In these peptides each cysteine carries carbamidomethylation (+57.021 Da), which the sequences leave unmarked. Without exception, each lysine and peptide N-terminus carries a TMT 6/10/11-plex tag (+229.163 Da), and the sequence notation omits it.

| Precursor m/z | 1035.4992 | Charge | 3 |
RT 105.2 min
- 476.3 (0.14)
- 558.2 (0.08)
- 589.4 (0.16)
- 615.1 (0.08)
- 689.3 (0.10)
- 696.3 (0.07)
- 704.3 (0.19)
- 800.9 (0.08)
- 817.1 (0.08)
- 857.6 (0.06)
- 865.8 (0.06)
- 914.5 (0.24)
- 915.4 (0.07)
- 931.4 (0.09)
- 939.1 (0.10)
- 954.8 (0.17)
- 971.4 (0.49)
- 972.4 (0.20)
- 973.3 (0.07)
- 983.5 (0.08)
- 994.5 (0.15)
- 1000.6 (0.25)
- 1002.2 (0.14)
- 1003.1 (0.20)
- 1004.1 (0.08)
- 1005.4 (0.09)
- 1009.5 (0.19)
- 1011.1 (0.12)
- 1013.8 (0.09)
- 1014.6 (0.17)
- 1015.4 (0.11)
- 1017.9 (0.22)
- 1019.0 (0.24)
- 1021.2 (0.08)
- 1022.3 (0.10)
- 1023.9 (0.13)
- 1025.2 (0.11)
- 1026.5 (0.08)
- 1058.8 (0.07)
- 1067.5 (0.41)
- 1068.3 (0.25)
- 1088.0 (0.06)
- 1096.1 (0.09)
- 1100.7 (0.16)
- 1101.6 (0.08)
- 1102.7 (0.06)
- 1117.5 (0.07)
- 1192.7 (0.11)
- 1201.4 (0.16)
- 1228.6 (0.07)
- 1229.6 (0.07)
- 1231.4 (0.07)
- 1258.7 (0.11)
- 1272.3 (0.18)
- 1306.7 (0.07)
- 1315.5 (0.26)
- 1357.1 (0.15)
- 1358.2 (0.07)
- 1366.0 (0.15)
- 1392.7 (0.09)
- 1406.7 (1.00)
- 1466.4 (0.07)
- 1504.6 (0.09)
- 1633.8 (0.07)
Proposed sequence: SIQMNQADNCLQDEQEGPLDLTVTR [secure]
Modified residues: only the fixed ones
Backbone bonds with an ion: 16 of 24
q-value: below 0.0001
Precursor neutral mass: 3103.476 Da
Peaks accounted for:
- 476.3 (0.14) "y4+"
- 558.2 (0.08) "b3+"
- 589.4 (0.16) "y5+"
- 615.1 (0.08) "y11++"
- 689.3 (0.10) "b4+"
- 696.3 (0.07) "n/a"
- 704.3 (0.19) "y6+"
- 800.9 (0.08) "y14++"
- 817.1 (0.08) "b12++"
- 857.6 (0.06) "y15++"
- 865.8 (0.06) "n/a"
- 914.5 (0.24) "y8+"
- 915.4 (0.07) "y8+ 13C"
- 931.4 (0.09) "b6+"
- 939.1 (0.10) "b14++"
- 954.8 (0.17) "n/a"
- 971.4 (0.49) "y9+"
- 972.4 (0.20) "y9+ 13C"
- 973.3 (0.07) "n/a"
- 983.5 (0.08) "n/a"
- 994.5 (0.15) "y17++"
- 1000.6 (0.25) "n/a"
- 1002.2 (0.14) "n/a"
- 1003.1 (0.20) "b15++"
- 1004.1 (0.08) "n/a"
- 1005.4 (0.09) "n/a"
- 1009.5 (0.19) "n/a"
- 1011.1 (0.12) "n/a"
- 1013.8 (0.09) "n/a"
- 1014.6 (0.17) "n/a"
- 1015.4 (0.11) "n/a"
- 1017.9 (0.22) "n/a"
- 1019.0 (0.24) "n/a"
- 1021.2 (0.08) "n/a"
- 1022.3 (0.10) "n/a"
- 1023.9 (0.13) "n/a"
- 1025.2 (0.11) "n/a"
- 1026.5 (0.08) "n/a"
- 1058.8 (0.07) "n/a"
- 1067.5 (0.41) "b16++"
- 1068.3 (0.25) "n/a"
- 1088.0 (0.06) "n/a"
- 1096.1 (0.09) "b17++"
- 1100.7 (0.16) "y10+"
- 1101.6 (0.08) "y10+ 13C"
- 1102.7 (0.06) "n/a"
- 1117.5 (0.07) "b8+"
- 1192.7 (0.11) "n/a"
- 1201.4 (0.16) "b19++"
- 1228.6 (0.07) "y11+"
- 1229.6 (0.07) "n/a"
- 1231.4 (0.07) "b9+"
- 1258.7 (0.11) "b20++"
- 1272.3 (0.18) "n/a"
- 1306.7 (0.07) "n/a"
- 1315.5 (0.26) "b21++"
- 1357.1 (0.15) "n/a"
- 1358.2 (0.07) "n/a"
- 1366.0 (0.15) "b22++"
- 1392.7 (0.09) "n/a"
- 1406.7 (1.00) "n/a"
- 1466.4 (0.07) "n/a"
- 1504.6 (0.09) "b11+"
- 1633.8 (0.07) "n/a"

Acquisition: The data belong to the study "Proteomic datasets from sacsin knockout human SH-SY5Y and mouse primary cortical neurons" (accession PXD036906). The origin of the sample is Mus musculus. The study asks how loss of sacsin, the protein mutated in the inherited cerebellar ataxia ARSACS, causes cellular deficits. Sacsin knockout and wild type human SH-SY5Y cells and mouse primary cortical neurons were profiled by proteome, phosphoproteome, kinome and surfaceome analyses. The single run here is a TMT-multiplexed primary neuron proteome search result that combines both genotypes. Digestion enzyme: trypsin. The experiment used CID for fragmentation. Fragment masses are of low resolution, good to about 0.5 m/z.